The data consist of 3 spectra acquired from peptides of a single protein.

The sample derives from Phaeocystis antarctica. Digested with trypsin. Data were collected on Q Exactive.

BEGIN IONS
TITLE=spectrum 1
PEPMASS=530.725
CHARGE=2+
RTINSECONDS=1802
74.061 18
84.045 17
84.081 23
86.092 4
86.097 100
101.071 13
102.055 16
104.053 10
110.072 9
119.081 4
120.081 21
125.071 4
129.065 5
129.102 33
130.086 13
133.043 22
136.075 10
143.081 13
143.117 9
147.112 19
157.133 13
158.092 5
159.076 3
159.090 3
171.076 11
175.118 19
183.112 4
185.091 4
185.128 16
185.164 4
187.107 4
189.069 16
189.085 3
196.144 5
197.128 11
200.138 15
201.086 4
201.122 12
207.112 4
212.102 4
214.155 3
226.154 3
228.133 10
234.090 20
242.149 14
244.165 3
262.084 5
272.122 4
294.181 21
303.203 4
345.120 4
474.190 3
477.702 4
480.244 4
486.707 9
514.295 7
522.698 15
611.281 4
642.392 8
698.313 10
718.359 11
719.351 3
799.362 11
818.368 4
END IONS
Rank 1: C(+57.02)TTSMGEFK
Reliability: confident, 99%
Fragment annotation: 74.061 is imm(T), 84.045 is imm(E-H2O), 84.081 is imm(K-NH3), 102.055 is imm(E), 104.053 is imm(M), 120.081 is imm(F), 129.102 is y1-H2O, 130.086 is y1-NH3, 133.043 is a1, 147.112 is y1, 234.090 is a2, 262.084 is b2, 294.181 is y2, 345.120 is b3-H2O, 480.244 is y4, 611.281 is y5, 698.313 is y6, 799.362 is y7

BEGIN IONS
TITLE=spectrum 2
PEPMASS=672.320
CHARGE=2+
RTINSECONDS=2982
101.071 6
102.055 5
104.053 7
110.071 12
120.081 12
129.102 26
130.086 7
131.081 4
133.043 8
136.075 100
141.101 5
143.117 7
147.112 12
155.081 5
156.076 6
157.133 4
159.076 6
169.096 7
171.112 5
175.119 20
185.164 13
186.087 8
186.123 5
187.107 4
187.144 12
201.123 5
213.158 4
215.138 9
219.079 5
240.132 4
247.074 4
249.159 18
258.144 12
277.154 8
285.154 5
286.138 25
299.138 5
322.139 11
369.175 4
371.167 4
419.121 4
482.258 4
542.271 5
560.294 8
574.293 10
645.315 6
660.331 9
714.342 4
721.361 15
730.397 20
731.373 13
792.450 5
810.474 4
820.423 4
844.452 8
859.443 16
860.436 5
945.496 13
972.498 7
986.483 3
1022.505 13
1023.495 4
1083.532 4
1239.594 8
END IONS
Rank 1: TGYYEGLTFHR
Reliability: confident, 99%
Fragment annotation: 102.055 is imm(E), 110.071 is imm(H), 120.081 is imm(F), 131.081 is a2, 136.075 is imm(Y), 159.076 is b2, 175.119 is y1, 322.139 is b3, 560.294 is y4, 730.397 is y6, 859.443 is y7, 1022.505 is y8

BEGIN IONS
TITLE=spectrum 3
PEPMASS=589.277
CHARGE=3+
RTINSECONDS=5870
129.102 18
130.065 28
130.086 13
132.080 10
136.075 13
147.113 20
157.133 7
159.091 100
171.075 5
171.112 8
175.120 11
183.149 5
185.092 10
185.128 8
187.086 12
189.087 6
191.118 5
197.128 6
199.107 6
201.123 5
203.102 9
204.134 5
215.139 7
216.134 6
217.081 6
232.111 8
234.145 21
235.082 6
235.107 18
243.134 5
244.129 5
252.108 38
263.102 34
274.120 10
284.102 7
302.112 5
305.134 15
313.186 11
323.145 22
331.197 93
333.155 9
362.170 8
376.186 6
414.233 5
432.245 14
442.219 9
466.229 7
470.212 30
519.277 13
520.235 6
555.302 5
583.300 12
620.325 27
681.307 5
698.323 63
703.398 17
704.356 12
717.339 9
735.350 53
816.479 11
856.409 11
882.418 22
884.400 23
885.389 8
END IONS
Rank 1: HNAFLDWFDTSTPSK
Reliability: confident, 99%
Fragment annotation: 129.102 is y1-H2O, 130.086 is y1-NH3, 147.113 is y1, 159.091 is imm(W), 171.075 is internal TS-H2O, 171.112 is internal TP-CO, 185.092 is internal PS, 189.087 is internal TS, 199.107 is internal TP, 216.134 is y2-H2O, 217.081 is internal DT, 234.145 is y2, 235.082 is b2-NH3, 235.107 is internal FD-CO, 252.108 is b2, 263.102 is internal FD, 274.120 is internal DW-CO, 302.112 is internal DW, 305.134 is b3-H2O, 313.186 is y3-H2O, 323.145 is b3, 331.197 is y3, 333.155 is internal NAF, 376.186 is internal FLD, 414.233 is y4-H2O, 432.245 is y4, 442.219 is a4, 470.212 is b4, 519.277 is y5, 555.302 is a5, 583.300 is b5, 620.325 is y6, 698.323 is b6, 717.339 is y7-H2O, 735.350 is y7, 856.409 is a7, 882.418 is y8, 884.400 is b7

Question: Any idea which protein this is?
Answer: Peptidyl-prolyl cis-trans isomerase (PANT1444_LOCUS16962, A0A6T7TC19).

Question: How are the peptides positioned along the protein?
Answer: CTTSMGEFK (40-48), TGYYEGLTFHR (69-79), HNAFLDWFDTSTPSK (164-178).

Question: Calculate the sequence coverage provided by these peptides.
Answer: Covered residues: 35/218 (16%).